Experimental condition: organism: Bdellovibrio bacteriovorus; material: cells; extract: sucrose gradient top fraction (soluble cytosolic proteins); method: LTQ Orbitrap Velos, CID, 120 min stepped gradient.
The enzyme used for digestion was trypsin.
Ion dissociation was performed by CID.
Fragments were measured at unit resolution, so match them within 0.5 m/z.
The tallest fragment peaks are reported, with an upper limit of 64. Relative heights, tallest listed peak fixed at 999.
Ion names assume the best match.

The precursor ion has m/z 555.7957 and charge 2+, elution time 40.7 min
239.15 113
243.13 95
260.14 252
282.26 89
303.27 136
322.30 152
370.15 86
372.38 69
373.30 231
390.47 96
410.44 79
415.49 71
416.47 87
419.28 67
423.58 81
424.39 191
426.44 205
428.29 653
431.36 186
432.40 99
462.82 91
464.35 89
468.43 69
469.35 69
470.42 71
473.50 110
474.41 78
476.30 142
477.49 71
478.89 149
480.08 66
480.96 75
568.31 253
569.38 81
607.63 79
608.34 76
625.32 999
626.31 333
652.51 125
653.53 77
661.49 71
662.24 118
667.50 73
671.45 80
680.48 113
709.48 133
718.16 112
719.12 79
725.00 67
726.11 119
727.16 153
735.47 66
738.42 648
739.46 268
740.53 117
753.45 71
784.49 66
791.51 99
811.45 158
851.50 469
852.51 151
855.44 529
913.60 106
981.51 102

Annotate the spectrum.
| m/z | ion |
|---|---|
| 260.14 | b2 |
| 303.27 | y2 |
| 373.30 | b3 |
| 426.44 | y7++ |
| 431.36 | y3 |
| 468.43 | b4-H2O |
| 568.31 | y4 |
| 569.38 | y4 M+1 |
| 608.34 | y5-NH3 |
| 625.32 | y5 |
| 626.31 | y5 M+1 |
| 680.48 | b6 |
| 738.42 | y6 |
| 739.46 | y6 M+1 |
| 791.51 | b7-NH3 |
| 851.50 | y7 |
| 852.51 | y7 M+1 |

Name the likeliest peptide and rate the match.
VC[Carbamidomethyl]ILGHQQR, high

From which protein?
ATP-dependent 6-phosphofructokinase (pfkA, A0A1Z3N4X1, Bdellovibrio bacteriovorus), residues 254 to 262.

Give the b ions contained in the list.
b2, b3 and b6.

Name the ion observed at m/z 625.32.
m/z 625.32 is due to y5, that is, the last 5 residues (GHQQR), charge 1+.